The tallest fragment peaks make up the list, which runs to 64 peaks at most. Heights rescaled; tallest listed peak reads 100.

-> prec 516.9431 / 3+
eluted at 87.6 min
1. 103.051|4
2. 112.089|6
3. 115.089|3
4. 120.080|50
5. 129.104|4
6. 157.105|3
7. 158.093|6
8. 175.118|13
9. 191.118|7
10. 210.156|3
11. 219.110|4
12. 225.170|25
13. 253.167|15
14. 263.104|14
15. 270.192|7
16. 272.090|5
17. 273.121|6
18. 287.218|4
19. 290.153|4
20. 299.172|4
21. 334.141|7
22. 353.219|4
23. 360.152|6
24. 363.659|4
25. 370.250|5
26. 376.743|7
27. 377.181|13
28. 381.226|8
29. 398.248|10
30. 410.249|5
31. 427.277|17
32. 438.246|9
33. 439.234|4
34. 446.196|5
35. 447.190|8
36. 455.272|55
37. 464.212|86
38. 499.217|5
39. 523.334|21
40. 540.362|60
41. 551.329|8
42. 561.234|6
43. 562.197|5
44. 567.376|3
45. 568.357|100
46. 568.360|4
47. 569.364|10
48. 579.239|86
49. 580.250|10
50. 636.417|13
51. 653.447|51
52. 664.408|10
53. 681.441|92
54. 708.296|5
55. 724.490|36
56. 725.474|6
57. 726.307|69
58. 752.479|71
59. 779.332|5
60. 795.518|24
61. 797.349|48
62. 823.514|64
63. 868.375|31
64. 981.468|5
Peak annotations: [(175.118, "y1"), (377.181, "y3"), (464.212, "y4"), (579.239, "y5"), (726.307, "y6"), (363.659, "y6 2+"), (797.349, "y7"), (868.375, "y8"), (981.468, "y9"), (270.192, "b2"), (398.248, "b3"), (455.272, "b4"), (568.357, "b5"), (681.441, "b6"), (752.479, "b7"), (376.743, "b7 2+"), (823.514, "b8"), (158.093, "y1-NH3"), (273.121, "y2-NH3"), (360.152, "y3-NH3"), (446.196, "y4-H2O"), (447.190, "y4-NH3"), (561.234, "y5-H2O"), (708.296, "y6-H2O"), (779.332, "y7-H2O"), (253.167, "b2-NH3"), (381.226, "b3-NH3"), (191.118, "b3-NH3 2+"), (438.246, "b4-NH3"), (551.329, "b5-NH3"), (664.408, "b6-NH3"), (370.250, "a3"), (427.277, "a4"), (540.362, "a5"), (653.447, "a6"), (795.518, "a8"), (263.104, "internal-FD"), (299.172, "internal-LQG"), (334.141, "internal-AFD"), (112.089, "immonium R-NH3"), (120.080, "immonium F"), (569.364, "b5 iso1")]
First choice: RLQGLLAAFDSSDR (very strong, 99%)
Intensity explained: 86%
Bond coverage: 11 of 13
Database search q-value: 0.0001
Observed mass: 1547.807 Da

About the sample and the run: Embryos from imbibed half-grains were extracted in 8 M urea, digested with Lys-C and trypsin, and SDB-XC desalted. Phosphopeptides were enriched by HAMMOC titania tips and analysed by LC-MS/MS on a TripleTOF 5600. The sample: organism: Hordeum vulgare; strain: Golden Promise; material: embryo; extract: phosphopeptide enrichment (HAMMOC, titania). Digestion of the proteins employed trypsin. The instrument used was TripleTOF 5600.